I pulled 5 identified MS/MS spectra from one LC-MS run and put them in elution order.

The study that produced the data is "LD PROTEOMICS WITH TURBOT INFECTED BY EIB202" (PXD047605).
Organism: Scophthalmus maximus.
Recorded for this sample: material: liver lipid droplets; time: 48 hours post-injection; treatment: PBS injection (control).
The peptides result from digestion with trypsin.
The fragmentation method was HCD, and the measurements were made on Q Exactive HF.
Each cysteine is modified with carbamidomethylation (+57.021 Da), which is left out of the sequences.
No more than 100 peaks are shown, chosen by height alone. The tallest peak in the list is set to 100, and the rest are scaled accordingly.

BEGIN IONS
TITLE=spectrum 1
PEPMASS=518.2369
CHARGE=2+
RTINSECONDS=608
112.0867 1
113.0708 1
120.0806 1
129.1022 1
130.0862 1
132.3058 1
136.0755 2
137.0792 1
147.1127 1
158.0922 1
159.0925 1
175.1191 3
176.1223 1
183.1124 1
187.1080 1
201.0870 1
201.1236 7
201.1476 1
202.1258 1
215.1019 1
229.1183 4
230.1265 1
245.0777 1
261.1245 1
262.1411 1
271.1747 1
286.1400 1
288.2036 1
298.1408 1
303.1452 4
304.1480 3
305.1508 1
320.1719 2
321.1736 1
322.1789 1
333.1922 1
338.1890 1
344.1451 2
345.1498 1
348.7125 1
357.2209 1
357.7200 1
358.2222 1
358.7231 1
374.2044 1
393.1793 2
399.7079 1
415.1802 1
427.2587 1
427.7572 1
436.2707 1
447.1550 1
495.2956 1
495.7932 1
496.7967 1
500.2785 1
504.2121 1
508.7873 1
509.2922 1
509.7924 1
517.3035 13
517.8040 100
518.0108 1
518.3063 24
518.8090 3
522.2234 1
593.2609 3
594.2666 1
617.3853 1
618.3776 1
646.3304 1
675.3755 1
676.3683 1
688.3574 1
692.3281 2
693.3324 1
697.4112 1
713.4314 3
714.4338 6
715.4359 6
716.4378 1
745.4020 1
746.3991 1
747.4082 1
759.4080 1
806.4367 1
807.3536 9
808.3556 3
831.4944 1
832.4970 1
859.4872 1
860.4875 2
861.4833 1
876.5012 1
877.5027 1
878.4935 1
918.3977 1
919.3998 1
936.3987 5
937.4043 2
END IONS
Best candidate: VEDVAEMDK (firm, 99%)
Modifications: none; Calculated monoisotopic mass: 1034.4590 Da
Assigned peaks: 129.1022: y1-H2O, 130.0862: y1-NH3, 147.1127: y1, 187.1080: int(DV-CO), 201.0870: int(AE), 201.1236: a2, 202.1258: a2 M+1, 215.1019: int(DV), 229.1183: b2, 245.0777: int(ED), 262.1411: y2, 286.1400: int(DVA), 344.1451: b3, 345.1498: b3 M+1, 393.1793: y3, 415.1802: int(EDVA), 447.1550: int(AEMD), 504.2121: y4-H2O, 522.2234: y4, 593.2609: y5, 594.2666: y5 M+1, 692.3281: y6, 693.3324: y6 M+1, 807.3536: y7, 808.3556: y7 M+1, 936.3987: y8, 937.4043: y8 M+1

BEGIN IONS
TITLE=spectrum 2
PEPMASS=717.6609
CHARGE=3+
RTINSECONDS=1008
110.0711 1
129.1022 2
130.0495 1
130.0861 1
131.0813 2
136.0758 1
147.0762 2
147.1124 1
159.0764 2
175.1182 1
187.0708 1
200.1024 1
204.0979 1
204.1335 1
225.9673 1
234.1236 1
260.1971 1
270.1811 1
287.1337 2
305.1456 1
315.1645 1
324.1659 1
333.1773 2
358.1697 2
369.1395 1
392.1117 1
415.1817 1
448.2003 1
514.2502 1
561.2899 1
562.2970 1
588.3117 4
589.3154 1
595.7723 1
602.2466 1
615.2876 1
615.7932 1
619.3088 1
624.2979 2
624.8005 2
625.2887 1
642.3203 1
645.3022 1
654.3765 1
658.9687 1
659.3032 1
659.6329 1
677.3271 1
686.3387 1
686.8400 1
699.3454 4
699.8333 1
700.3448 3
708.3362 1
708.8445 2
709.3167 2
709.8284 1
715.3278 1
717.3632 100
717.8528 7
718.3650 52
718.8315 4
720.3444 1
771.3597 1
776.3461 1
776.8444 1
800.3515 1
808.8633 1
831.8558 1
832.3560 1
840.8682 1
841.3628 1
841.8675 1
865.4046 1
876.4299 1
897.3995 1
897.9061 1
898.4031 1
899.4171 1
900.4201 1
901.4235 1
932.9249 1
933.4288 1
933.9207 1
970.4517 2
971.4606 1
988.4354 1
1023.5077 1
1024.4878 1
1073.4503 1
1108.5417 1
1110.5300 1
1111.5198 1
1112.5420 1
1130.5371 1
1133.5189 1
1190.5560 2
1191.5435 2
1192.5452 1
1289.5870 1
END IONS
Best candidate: SAQAIEDM(+15.99)VGYAQETQHEK (firm, 99%)
Modifications: oxidation on M8; Calculated monoisotopic mass: 2149.9586 Da
Assigned peaks: 110.0711: imm. H, 129.1022: y1-H2O, 130.0861: y1-NH3, 131.0813: a2, 136.0758: imm. Y, 147.1124: y1, 159.0764: b2, 287.1337: b3, 358.1697: b4, 392.1117: int(EDM(+15.99)), 595.7723: y10++, 624.2979: y5-H2O, 625.2887: y5-NH3, 642.3203: y5, 645.3022: y11++, 709.8284: y12-H2O++, 715.3278: b7, 771.3597: y6, 776.3461: y13++, 776.8444: y13++ M+1, 808.8633: y14-CH4SO++, 831.8558: y14-H2O++, 832.3560: y14-H2O++ M+1, 840.8682: y14++, 841.3628: y14++ M+1, 841.8675: y14++ M+2, 865.4046: y15-CH4SO++, 897.3995: y15++, 897.9061: y15++ M+1, 898.4031: y15++ M+2, 899.4171: y7, 900.4201: y7 M+1, 901.4235: y7 M+2, 932.9249: y16++, 933.4288: y16++ M+1, 970.4517: y8, 971.4606: y8 M+1, 988.4354: y17-NH3++, 1133.5189: y9, 1190.5560: y10, 1289.5870: y11

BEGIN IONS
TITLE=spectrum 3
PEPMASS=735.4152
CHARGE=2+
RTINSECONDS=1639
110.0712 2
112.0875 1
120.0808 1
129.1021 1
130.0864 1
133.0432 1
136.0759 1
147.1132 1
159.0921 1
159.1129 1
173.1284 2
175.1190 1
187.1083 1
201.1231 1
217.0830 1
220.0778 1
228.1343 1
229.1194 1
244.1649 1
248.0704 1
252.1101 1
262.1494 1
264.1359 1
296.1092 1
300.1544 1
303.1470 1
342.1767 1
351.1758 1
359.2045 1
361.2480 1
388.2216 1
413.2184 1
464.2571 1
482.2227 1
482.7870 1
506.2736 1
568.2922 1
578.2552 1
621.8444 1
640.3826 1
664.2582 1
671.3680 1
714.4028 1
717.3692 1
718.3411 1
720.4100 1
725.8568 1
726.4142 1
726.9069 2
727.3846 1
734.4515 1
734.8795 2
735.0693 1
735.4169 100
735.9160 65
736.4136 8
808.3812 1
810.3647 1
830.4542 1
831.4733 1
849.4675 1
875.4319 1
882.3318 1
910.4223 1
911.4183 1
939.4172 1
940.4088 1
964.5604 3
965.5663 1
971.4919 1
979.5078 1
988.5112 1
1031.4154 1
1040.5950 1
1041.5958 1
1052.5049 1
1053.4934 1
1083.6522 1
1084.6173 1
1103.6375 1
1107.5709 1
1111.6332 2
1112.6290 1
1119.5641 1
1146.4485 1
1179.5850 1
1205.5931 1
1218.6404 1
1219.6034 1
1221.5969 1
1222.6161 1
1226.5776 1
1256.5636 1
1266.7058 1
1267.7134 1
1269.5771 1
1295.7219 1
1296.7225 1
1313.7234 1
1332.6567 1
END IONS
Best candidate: SVYRPLNPLAPSR (firm, 99%)
Modifications: none; Calculated monoisotopic mass: 1468.8150 Da
Assigned peaks: 112.0875: imm. R-NH3, 136.0759: imm. Y, 159.1129: a2, 175.1190: y1, 187.1083: b2, 262.1494: y2, 342.1767: y3-NH3, 359.2045: y3, 413.2184: y4-NH3, 464.2571: b8++, 482.7870: y9++, 506.2736: b4, 640.3826: y6, 726.4142: parent-H2O++, 726.9069: parent-NH3++, 735.4169: parent++, 735.9160: parent++ M+1, 736.4136: parent++ M+2, 830.4542: b7, 964.5604: y9, 965.5663: y9 M+1, 1040.5950: b9, 1041.5958: b9 M+1, 1103.6375: y10-NH3, 1111.6332: b10, 1112.6290: b10 M+1, 1266.7058: y11-NH3, 1267.7134: a12, 1295.7219: b12, 1296.7225: b12 M+1

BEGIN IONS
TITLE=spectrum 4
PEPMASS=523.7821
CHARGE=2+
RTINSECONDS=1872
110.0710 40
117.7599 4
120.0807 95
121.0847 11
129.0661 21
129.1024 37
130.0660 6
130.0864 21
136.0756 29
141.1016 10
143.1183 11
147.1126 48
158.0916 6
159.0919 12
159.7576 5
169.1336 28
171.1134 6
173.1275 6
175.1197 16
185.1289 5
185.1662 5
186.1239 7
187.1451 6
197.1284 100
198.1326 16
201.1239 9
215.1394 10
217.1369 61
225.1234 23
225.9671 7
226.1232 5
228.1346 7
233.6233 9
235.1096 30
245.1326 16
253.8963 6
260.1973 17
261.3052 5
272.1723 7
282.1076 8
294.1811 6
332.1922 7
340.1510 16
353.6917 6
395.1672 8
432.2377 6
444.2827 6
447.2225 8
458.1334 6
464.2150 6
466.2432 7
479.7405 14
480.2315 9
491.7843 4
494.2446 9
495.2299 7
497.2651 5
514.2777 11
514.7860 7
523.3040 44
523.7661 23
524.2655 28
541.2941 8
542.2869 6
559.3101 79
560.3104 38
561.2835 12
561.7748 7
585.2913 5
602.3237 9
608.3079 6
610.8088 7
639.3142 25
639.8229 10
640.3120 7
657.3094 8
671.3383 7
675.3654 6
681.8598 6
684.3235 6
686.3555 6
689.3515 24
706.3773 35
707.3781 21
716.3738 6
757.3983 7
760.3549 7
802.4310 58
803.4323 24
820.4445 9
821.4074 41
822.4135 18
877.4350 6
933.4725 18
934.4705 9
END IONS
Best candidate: IMLEIDNAK (firm, 99%)
Modifications: none; Calculated monoisotopic mass: 1045.5478 Da
Assigned peaks: 129.1024: y1-H2O, 130.0864: y1-NH3, 147.1126: y1, 201.1239: y2-NH3, 217.1369: a2, 245.1326: b2, 332.1922: y3, 447.2225: y4, 514.7860: parent-H2O++, 542.2869: y5-H2O, 671.3383: y6-H2O, 689.3515: y6, 802.4310: y7, 803.4323: y7 M+1, 933.4725: y8, 934.4705: y8 M+1

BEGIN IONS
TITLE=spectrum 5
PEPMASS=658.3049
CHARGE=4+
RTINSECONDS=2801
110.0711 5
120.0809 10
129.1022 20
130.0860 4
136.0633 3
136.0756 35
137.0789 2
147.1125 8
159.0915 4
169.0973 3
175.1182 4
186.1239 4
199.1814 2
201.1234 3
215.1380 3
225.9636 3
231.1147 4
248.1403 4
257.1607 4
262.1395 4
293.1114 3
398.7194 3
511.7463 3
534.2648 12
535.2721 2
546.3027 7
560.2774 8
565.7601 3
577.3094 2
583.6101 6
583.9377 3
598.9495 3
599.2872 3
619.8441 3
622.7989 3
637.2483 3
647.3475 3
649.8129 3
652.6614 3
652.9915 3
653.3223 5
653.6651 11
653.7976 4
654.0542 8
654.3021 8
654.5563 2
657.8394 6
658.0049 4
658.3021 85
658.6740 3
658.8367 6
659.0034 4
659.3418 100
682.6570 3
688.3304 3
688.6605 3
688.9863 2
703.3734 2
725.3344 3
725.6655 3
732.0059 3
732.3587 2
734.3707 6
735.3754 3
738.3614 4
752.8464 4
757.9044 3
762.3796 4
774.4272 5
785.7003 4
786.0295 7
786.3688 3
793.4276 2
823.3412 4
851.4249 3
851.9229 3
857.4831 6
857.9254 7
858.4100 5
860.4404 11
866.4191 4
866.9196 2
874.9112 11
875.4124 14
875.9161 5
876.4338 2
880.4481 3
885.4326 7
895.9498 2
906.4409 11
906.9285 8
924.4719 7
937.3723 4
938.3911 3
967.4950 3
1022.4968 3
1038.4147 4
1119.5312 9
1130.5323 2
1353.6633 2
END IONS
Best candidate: QFYEEGKPFTCLDGSHSIPFDR (firm, 99%)
Modifications: only the fixed ones; Calculated monoisotopic mass: 2629.1907 Da
Assigned peaks: 110.0711: imm. H, 120.0809: imm. F, 136.0756: imm. Y, 137.0789: imm. Y M+1, 175.1182: y1, 248.1403: a2, 534.2648: y4, 535.2721: y4 M+1, 565.7601: y10++, 583.6101: y15+++, 647.3475: y5, 653.7976: parent-H2O++++, 654.0542: parent-NH3++++, 654.3021: parent-NH3++++ M+1, 654.5563: parent-NH3++++ M+2, 658.3021: parent++++, 688.3304: y18+++, 688.6605: y18+++ M+1, 732.0059: b19+++, 734.3707: y6, 735.3754: y6 M+1, 752.8464: y13++, 785.7003: y20+++, 786.0295: y20+++ M+1, 786.3688: y20+++ M+2, 874.9112: y15++, 875.4124: y15++ M+1, 875.9161: y15++ M+2, 1130.5323: y10